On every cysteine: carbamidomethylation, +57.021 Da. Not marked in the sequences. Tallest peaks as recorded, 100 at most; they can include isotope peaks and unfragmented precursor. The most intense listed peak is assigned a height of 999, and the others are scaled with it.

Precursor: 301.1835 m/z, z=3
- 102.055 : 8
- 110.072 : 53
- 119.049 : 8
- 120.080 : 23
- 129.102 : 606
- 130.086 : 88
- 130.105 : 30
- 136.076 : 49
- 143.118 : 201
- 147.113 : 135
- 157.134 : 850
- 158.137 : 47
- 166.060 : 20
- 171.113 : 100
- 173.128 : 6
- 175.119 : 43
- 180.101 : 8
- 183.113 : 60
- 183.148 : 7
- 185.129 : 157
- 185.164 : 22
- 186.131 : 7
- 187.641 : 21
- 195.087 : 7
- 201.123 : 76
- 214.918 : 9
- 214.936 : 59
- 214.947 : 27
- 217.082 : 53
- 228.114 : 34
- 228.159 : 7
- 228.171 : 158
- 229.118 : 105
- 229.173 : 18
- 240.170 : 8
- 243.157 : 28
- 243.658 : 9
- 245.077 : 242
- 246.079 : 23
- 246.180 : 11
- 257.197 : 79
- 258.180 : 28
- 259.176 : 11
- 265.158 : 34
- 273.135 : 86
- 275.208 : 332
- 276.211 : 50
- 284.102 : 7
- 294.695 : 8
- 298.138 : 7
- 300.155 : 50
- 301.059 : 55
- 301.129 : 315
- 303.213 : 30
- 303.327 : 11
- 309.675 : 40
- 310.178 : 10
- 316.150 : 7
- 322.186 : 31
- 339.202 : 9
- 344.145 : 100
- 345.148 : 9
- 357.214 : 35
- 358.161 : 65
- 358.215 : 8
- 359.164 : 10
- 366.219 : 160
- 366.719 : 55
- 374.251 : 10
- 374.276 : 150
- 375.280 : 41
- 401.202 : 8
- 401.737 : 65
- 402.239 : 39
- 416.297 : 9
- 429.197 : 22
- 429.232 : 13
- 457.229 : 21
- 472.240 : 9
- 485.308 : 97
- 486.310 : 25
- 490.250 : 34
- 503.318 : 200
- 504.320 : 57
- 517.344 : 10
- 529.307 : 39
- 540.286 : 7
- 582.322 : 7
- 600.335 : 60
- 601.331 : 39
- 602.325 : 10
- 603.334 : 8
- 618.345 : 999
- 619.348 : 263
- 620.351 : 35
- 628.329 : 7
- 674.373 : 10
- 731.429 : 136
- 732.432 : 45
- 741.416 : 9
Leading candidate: AVIDEVKK
Confidence in the match: high, 99%
Other contenders: none
PTMs: none | Elemental formula: C40H72N10O13 | Bonds covered: 6 of 7 | Order taken from the database: A1-V2
What each peak is: 147.113 = y1 +K, 275.208 = y2 +K, 374.276 = y3 +V, 187.641 = y3^2+, 503.318 = y4 +E, 618.345 = y5 +D, 309.675 = y5^2+, 731.429 = y6 +I, 366.219 = y6^2+, 171.113 = b2 +AV, 129.102 = y1-18, 130.086 = y1-17, 257.197 = y2-18, 258.180 = y2-17, 485.308 = y4-18, 243.157 = y4-18^2+, 600.335 = y5-18, 357.214 = y6-18^2+, 143.118 = a2, 201.123 = internal-ID-28, 217.082 = internal-DE-28, 228.171 = internal-VK, 229.118 = internal-ID, 245.077 = internal-DE, 344.145 = internal-DEV, 358.161 = internal-IDE, 457.229 = internal-VIDE, 472.240 = internal-DEVK, 102.055 = imm E, 130.105 = y1-18 iso1, 229.173 = internal-VK iso1, 243.658 = y4-18^2+ iso1, 246.079 = internal-DE iso1, 276.211 = y2 iso1, 310.178 = y5^2+ iso1, 345.148 = internal-DEV iso1, 359.164 = internal-IDE iso1, 366.719 = y6^2+ iso1, 375.280 = y3 iso1, 486.310 = y4-18 iso1, 504.320 = y4 iso1, 619.348 = y5 iso1, 620.351 = y5 iso2, 732.432 = y6 iso1

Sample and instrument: Recorded for this sample: organism: microbial mat metagenome (Epsilon- and Gammaproteobacteria); material: filamentous microbial biofilm; setting: shallow-water marine gas vent, about 3 m depth; extract: total protein, Laemmli buffer and urea, in-gel trypsin digest; method: label-free nanoLC-MS/MS, C18, Q Exactive HF, data-dependent acquisition. Cleavage enzyme: trypsin.